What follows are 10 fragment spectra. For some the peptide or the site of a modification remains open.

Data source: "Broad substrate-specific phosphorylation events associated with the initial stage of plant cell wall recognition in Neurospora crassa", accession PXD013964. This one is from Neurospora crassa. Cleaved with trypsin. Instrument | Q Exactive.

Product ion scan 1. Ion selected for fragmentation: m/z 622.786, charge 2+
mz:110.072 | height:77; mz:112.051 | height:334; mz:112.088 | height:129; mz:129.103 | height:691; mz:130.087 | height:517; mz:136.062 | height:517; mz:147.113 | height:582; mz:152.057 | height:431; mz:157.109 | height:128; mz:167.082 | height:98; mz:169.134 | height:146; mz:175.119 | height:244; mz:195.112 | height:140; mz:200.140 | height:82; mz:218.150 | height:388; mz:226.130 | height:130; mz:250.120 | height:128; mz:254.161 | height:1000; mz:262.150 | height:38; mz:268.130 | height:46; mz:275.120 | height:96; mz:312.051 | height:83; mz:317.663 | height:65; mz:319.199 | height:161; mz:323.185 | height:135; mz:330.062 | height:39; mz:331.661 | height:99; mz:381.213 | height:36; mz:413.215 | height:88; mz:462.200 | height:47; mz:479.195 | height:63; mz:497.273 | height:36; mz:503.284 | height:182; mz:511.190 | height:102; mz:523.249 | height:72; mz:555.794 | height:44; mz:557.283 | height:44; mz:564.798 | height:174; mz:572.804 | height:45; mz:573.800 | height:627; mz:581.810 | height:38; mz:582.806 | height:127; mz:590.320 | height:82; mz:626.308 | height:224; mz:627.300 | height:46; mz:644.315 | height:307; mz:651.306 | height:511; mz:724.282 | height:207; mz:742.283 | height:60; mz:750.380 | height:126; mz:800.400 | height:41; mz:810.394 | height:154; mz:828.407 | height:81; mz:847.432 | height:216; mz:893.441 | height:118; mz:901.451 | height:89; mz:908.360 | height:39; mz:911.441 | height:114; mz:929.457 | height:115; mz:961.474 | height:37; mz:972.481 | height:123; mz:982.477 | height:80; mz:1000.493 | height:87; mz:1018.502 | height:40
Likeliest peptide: RPS[+79.9663]SFSPSTAK
Posterior probability: 0.80
Other contenders: RPSS[+79.9663]FSPSTAK, 0.15
Too few site-determining ions to place the modification firmly.
Precursor neutral mass: 1243.557 Da
Peak assignments (first sequence): 112.09 imm. R-17 | 129.10 y1-18 | 130.09 y1-17 | 147.11 y1 | 200.14 y2-18 | 218.15 y2 | 254.16 b2 | 319.20 y3 | 323.19 b3-98 | 503.28 y5 | 557.28 b5-98 | 573.80 prec-98^2 | 590.32 y6 | 644.32 b6-98 | 724.28 b6-18 | 742.28 b6 | 828.41 b8-98 | 893.44 y9-98 | 908.36 b8-18 | 929.46 b9-98 | 1000.49 b10-98

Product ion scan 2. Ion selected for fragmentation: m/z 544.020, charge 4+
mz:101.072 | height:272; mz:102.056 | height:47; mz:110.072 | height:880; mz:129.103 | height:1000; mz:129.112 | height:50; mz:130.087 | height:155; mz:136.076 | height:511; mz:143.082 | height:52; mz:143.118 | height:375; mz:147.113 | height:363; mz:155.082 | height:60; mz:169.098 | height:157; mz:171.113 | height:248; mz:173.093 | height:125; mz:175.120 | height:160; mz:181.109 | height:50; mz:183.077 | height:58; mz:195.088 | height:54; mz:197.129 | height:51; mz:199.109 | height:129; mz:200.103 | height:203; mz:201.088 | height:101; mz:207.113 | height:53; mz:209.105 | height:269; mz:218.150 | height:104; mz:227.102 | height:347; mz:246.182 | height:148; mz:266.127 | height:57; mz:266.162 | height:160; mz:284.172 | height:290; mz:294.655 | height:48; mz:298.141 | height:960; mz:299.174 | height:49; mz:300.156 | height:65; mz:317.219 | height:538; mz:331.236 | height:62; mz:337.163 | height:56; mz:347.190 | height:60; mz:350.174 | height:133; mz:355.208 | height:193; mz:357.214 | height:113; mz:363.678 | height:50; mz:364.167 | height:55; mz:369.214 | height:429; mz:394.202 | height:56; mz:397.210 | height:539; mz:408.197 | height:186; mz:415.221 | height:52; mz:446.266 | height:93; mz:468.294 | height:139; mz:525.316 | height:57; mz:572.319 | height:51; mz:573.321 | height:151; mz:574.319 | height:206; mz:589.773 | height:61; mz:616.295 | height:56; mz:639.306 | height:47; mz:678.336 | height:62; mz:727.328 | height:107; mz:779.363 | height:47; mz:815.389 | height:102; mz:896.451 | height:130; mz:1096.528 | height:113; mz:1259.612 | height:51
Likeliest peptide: VAQAGHAAAHYAEADQNLAHK
Posterior probability: 0.90
Other contenders: nothing close
Precursor neutral mass: 2172.051 Da
Order taken from the database: V1-A2, A4-H10, A12-E13, A14-N17
Peak assignments: 101.07 imm. Q | 102.06 imm. E | 110.07 imm. H | 129.10 y1-18 | 130.09 y1-17 | 136.08 imm. Y | 143.12 a2 | 147.11 y1 | 171.11 b2 | 266.13 internal AGH | 266.16 y2-18 | 284.17 y2 | 299.17 b3 | 337.16 internal AGHA | 347.19 y6-17^2 | 355.21 y3 | 468.29 y4 | 639.31 b13^2 | 896.45 y8 | 1096.53 y10 | 1259.61 y11

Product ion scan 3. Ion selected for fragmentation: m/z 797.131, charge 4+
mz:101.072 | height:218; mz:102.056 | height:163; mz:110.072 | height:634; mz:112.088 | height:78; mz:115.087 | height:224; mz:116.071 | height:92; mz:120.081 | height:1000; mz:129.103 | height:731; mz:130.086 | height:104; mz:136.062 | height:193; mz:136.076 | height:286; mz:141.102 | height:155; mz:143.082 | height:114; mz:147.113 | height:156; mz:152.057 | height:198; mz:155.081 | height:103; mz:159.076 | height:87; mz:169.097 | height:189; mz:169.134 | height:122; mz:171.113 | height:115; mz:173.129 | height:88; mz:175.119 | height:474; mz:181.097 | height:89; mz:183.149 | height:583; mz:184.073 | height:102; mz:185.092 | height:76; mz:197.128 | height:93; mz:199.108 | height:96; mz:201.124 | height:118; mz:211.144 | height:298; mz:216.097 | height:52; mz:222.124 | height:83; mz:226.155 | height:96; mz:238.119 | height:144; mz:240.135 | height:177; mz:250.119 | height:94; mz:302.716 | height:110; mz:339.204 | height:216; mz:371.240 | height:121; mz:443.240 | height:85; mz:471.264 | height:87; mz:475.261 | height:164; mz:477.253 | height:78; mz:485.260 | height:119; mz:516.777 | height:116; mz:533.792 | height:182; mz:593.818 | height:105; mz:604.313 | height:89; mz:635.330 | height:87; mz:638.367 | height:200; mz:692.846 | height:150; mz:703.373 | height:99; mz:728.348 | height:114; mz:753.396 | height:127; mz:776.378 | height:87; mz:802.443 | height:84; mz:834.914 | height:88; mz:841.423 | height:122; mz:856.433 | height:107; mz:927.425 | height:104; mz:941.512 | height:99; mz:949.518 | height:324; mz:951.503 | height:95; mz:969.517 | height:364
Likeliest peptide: KLGHSEFGLPIQSAAPST[+79.9663]PGT[+79.9663]PVDSTFKR
Posterior probability: 0.45
Other contenders: KLGHSEFGLPIQSAAPS[+79.9663]TPGT[+79.9663]PVDSTFKR, 0.35; another sequence or form, 0.20
Too few site-determining ions to place the modification firmly.
Precursor neutral mass: 3184.495 Da
Peak assignments (first sequence): 101.07 imm. Q | 102.06 imm. E | 110.07 imm. H | 112.09 imm. R-17 | 120.08 imm. F | 141.10 b3-18^2 | 175.12 y1 | 240.14 internal AAP | 339.20 internal PIQ | 475.26 y8^2 | 485.26 b9^2 | 516.78 y9-98^2 | 533.79 b10^2 | 593.82 y11-98^2 | 638.37 y5 | 753.40 y6 | 776.38 y14-98^2 | 856.43 b8 | 949.52 y8 | 951.50 b9-18 | 969.52 b9

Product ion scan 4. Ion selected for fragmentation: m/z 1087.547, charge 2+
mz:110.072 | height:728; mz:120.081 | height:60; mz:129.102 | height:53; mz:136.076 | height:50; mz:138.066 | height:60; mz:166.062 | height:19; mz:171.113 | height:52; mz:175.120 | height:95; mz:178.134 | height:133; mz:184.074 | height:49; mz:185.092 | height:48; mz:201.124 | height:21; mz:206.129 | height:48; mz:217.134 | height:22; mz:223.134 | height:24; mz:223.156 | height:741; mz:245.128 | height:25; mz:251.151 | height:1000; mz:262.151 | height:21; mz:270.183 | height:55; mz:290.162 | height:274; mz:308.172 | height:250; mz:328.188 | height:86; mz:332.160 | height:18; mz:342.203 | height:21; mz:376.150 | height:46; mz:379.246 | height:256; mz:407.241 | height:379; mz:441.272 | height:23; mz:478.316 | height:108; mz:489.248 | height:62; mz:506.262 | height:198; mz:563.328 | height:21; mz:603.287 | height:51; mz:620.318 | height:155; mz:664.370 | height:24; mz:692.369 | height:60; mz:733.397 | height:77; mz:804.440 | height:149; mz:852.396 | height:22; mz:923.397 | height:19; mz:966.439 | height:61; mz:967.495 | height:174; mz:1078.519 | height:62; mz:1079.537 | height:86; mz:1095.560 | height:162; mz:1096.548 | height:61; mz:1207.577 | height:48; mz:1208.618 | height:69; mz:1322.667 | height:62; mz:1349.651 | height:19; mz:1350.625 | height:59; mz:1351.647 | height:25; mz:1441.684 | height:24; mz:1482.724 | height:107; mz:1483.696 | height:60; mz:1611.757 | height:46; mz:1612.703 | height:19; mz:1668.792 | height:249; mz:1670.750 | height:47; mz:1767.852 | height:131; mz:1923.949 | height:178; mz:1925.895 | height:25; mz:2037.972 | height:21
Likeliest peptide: HLGVVGEC[+57.0215]NIQYALNPFSR
Posterior probability: 0.99
Other contenders: nothing close
Precursor neutral mass: 2173.079 Da
Order taken from the database: H1-L2, V5-G6, P16-F17
Peak assignments: 110.07 imm. H | 120.08 imm. F | 136.08 imm. Y | 171.11 internal LG | 175.12 y1 | 223.16 a2 | 245.13 y2-17 | 251.15 b2 | 262.15 y2 | 270.18 internal LGV | 290.16 b3-18 | 308.17 b3 | 332.16 internal PFS | 379.25 a4 | 407.24 b4 | 489.25 y4-17 | 563.33 b6 | 603.29 y5-17 | 620.32 y5 | 692.37 b7 | 733.40 y6 | 804.44 y7 | 852.40 b8 | 966.44 b9 | 967.50 y8 | 1078.52 prec-18^2 | 1079.54 b10 | 1095.56 y9 | 1207.58 b11 | 1322.67 y11 | 1441.68 b13 | 1482.72 y12 | 1611.76 y13 | 1668.79 b15 | 1767.85 y15 | 1923.95 y17

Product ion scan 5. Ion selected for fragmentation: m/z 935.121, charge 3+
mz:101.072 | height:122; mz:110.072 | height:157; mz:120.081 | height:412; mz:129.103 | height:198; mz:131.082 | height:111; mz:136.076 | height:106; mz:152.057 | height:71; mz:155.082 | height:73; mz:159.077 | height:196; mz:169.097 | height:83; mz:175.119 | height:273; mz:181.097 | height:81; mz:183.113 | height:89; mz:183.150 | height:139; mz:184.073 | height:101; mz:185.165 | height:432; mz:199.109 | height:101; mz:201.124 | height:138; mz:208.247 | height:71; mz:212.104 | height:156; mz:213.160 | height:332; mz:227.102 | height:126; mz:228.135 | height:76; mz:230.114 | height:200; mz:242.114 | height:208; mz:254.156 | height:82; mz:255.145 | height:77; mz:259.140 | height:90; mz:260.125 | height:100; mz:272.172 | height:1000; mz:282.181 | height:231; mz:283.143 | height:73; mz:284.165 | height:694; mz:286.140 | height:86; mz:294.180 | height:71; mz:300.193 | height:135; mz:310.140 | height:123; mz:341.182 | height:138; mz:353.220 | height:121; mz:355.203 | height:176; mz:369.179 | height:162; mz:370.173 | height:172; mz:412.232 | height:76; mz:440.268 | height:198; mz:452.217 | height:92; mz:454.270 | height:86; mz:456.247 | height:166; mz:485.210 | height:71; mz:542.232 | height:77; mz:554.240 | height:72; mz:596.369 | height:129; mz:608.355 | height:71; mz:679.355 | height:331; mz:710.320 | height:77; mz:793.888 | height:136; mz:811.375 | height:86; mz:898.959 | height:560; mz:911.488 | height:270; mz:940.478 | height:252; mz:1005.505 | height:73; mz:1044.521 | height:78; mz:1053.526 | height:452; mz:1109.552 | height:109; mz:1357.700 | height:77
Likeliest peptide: VLSATQPET[+79.9663]PINDALFDWERPAPR
Posterior probability: 0.99
Other contenders: nothing close
Precursor neutral mass: 2802.341 Da
Order taken from the database: V1-L2, A4-T9, P10-I11, N12-D13, A14-D17, W18-E19, P21-A22
Peak assignments: 101.07 imm. Q | 120.08 imm. F | 131.08 internal SA-28 | 159.08 internal SA | 169.10 internal PA | 175.12 y1 | 183.11 internal LS-18 | 185.17 a2 | 199.11 internal PE-28 | 201.12 internal LS | 212.10 internal TQ-18 | 213.16 b2 | 227.10 internal PE | 228.14 internal IN | 230.11 internal TQ | 242.11 internal SAT-18 | 255.15 y2-17 | 260.13 internal SAT | 272.17 y2 | 282.18 b3-18 | 300.19 b3 | 353.22 b4-18 | 440.27 y4 | 454.27 b5-18 | 456.25 y7^2 | 596.37 y5 | 679.36 y11^2 | 793.89 y13^2 | 898.96 y15^2 | 911.49 y7 | 940.48 y16-98^2 | 1053.53 y18-98^2 | 1357.70 y11

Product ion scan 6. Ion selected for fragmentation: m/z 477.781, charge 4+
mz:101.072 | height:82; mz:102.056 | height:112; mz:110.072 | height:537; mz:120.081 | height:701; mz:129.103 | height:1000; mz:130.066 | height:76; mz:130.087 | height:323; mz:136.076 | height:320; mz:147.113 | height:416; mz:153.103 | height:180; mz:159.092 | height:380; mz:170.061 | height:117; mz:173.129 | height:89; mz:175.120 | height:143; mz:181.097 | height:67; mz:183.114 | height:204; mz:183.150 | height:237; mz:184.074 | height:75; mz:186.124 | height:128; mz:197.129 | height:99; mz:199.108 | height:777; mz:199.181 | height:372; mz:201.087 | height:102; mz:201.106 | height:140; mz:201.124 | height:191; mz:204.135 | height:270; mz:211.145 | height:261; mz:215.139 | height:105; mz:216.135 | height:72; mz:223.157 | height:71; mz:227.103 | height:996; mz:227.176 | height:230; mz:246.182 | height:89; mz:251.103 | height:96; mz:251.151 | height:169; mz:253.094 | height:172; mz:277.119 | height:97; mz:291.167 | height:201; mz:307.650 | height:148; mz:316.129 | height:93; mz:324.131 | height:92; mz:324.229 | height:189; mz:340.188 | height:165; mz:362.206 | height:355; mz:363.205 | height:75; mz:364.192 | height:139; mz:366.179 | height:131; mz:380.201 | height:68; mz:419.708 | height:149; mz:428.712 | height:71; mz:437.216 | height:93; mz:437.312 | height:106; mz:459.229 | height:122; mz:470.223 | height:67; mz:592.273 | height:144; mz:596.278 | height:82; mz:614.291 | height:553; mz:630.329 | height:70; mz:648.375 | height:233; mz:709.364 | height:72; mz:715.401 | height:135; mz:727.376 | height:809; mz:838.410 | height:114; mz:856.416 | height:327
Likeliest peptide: VPLILLASKEEPEDKVK
Posterior probability: 0.90
Other contenders: nothing close
Precursor neutral mass: 1907.095 Da
Order taken from the database: V1-P2, A7-E11, P12-K15
Peak assignments: 102.06 imm. E | 129.10 y1-18 | 130.09 y1-17 | 147.11 y1 | 197.13 b2 | 246.18 y2 | 630.33 y11^2 | 715.40 y6

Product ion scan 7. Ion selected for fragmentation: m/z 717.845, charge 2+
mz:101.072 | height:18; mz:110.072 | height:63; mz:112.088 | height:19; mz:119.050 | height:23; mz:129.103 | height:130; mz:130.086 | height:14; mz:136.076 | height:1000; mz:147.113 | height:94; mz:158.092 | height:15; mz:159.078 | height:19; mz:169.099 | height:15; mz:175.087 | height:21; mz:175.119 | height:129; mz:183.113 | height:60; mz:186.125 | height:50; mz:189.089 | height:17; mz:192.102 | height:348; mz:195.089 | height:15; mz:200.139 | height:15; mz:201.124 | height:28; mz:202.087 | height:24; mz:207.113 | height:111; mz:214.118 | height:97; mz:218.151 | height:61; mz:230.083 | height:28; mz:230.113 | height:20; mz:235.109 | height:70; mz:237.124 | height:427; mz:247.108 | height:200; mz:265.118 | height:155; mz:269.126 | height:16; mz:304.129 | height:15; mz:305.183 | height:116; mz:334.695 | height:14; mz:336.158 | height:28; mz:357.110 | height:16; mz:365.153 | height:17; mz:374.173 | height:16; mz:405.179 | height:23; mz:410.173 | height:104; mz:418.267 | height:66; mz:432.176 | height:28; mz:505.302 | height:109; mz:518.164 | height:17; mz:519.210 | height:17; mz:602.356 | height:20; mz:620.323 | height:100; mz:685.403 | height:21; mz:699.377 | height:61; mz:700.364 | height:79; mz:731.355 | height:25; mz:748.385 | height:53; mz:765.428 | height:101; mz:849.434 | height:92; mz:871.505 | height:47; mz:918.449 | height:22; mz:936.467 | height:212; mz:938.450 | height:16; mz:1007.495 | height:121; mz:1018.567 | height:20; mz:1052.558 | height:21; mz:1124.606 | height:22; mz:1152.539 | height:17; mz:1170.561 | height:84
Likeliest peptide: YTYASTQDSLSAK
Posterior probability: 0.99
Other contenders: nothing close
Precursor neutral mass: 1433.675 Da
Order taken from the database: Y1-T2
Peak assignments: 101.07 imm. Q | 129.10 y1-18 | 130.09 y1-17 | 136.08 imm. Y | 147.11 y1 | 159.08 internal AS | 189.09 internal ST | 200.14 y2-18 | 201.12 y2-17 | 207.11 internal YA-28 | 218.15 y2 | 230.11 internal TQ | 235.11 internal YA | 237.12 a2 | 247.11 b2-18 | 265.12 b2 | 305.18 y3 | 336.16 internal TYA | 410.17 b3-18 | 418.27 y4 | 432.18 internal STQD | 505.30 y5 | 620.32 y6 | 731.36 y7-17 | 748.39 y7 | 849.43 y8 | 918.45 y9-18 | 936.47 y9 | 1007.50 y10 | 1152.54 y11-18 | 1170.56 y11

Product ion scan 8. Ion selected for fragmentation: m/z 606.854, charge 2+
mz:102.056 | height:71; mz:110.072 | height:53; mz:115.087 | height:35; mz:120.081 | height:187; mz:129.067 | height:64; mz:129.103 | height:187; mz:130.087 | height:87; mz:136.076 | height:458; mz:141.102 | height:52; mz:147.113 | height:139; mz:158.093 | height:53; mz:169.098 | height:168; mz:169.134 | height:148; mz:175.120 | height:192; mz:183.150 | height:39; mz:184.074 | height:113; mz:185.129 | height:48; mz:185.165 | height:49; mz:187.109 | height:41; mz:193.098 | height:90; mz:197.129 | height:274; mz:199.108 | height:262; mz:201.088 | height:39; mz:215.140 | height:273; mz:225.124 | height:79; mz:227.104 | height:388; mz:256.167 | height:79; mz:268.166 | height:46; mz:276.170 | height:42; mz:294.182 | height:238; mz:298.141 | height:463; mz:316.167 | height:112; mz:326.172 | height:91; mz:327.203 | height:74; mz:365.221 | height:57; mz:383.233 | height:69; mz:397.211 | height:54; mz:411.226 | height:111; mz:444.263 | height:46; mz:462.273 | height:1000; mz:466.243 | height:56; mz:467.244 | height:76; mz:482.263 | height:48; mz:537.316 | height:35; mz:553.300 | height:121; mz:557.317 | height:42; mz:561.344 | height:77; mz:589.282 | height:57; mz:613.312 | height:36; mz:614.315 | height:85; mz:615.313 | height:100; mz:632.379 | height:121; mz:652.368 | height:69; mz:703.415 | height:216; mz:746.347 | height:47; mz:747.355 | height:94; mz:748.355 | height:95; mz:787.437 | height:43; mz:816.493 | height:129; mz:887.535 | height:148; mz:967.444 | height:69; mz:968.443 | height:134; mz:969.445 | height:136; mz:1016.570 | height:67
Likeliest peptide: VPEALAAVPAFK
Posterior probability: 0.99
Other contenders: nothing close
Precursor neutral mass: 1211.693 Da
Order taken from the database: none
Peak assignments: 102.06 imm. E | 120.08 imm. F | 129.10 y1-18 | 130.09 y1-17 | 147.11 y1 | 169.13 a2 | 197.13 b2 | 256.17 internal ALA | 268.17 internal AVP | 276.17 y2-18 | 294.18 y2 | 298.14 internal PEA | 316.17 internal PAF | 326.17 b3 | 327.20 internal ALAA | 365.22 y3 | 397.21 b4 | 411.23 internal PEAL | 444.26 y4-18 | 462.27 y4 | 482.26 internal PEALA | 553.30 internal PEALAA | 557.32 y11^2 | 561.34 y5 | 632.38 y6 | 652.37 b7 | 703.42 y7 | 816.49 y8 | 887.54 y9 | 1016.57 y10

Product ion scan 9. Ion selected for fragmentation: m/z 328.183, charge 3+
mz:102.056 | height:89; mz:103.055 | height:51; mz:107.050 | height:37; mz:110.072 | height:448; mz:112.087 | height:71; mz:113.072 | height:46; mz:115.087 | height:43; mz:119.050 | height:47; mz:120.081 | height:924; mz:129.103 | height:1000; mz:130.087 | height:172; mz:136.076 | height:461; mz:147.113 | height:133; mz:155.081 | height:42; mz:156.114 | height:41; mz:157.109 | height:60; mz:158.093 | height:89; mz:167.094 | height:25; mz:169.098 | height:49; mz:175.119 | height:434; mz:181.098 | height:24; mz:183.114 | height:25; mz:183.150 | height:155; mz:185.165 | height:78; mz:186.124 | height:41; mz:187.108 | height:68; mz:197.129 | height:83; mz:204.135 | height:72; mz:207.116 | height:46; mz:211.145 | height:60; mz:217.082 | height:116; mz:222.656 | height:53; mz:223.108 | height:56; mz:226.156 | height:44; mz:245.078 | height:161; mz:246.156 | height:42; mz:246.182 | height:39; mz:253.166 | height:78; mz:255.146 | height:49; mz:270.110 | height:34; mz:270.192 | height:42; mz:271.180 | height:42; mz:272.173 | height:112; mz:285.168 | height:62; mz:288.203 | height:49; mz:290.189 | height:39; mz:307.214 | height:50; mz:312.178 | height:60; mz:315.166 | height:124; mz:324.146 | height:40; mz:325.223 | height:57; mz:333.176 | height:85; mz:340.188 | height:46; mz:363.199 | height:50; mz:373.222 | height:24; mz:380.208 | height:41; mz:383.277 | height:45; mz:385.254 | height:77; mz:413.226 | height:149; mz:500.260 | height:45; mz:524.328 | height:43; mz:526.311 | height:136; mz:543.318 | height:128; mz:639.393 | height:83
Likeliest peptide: VDELITHR
Posterior probability: 0.98
Other contenders: nothing close
Precursor neutral mass: 981.527 Da
Order taken from the database: V1-E3
Peak assignments: 102.06 imm. E | 110.07 imm. H | 112.09 imm. R-17 | 157.11 y1-18 | 158.09 y1-17 | 175.12 y1 | 187.11 a2 | 207.12 y3^2 | 255.15 y4-17^2 | 312.18 y2 | 413.23 y3 | 526.31 y4 | 639.39 y5

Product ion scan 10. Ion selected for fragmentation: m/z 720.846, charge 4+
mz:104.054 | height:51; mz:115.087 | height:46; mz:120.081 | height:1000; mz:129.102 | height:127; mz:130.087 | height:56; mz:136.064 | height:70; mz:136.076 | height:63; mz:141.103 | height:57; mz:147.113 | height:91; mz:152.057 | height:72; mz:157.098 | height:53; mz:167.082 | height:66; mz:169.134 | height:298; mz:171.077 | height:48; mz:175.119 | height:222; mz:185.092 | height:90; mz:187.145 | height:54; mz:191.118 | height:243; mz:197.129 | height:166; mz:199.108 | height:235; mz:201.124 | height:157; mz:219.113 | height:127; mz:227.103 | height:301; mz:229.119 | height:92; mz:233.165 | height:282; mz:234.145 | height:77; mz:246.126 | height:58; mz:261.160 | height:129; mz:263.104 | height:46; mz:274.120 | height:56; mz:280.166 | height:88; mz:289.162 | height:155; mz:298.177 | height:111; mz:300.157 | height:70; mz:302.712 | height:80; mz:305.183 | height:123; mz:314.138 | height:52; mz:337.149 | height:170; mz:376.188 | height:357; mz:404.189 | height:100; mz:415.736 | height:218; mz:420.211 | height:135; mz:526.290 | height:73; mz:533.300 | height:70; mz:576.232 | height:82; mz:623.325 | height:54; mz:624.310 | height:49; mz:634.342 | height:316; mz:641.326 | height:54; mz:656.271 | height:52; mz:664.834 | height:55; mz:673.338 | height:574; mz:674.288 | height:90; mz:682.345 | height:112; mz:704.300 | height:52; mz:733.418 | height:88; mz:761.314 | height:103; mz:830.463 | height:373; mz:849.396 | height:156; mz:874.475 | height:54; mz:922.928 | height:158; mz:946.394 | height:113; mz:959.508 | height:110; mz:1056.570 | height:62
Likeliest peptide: IFDLADQRPATS[+79.9663]PSGTSPEPVTIDASK
Posterior probability: 0.50
Other contenders: IFDLADQRPATSPSGTS[+79.9663]PEPVTIDASK, 0.20; IFDLADQRPAT[+79.9663]SPSGTSPEPVTIDASK, 0.10; IFDLADQRPATSPS[+79.9663]GTSPEPVTIDASK, 0.05; another sequence or form, 0.15
Too few site-determining ions to place the modification firmly.
Precursor neutral mass: 2879.355 Da
Peak assignments (first sequence): 120.08 imm. F | 129.10 y1-18 | 130.09 y1-17 | 147.11 y1 | 233.17 a2 | 234.15 y2 | 261.16 b2 | 280.17 internal PVT-18 | 298.18 internal PVT | 300.16 internal DLA | 305.18 y3 | 314.14 internal SPE | 376.19 b3 | 415.74 y8^2 | 420.21 y4 | 526.29 internal PVTID | 533.30 y5 | 634.34 y6 | 733.42 y7 | 830.46 y8 | 959.51 b8 | 1056.57 y10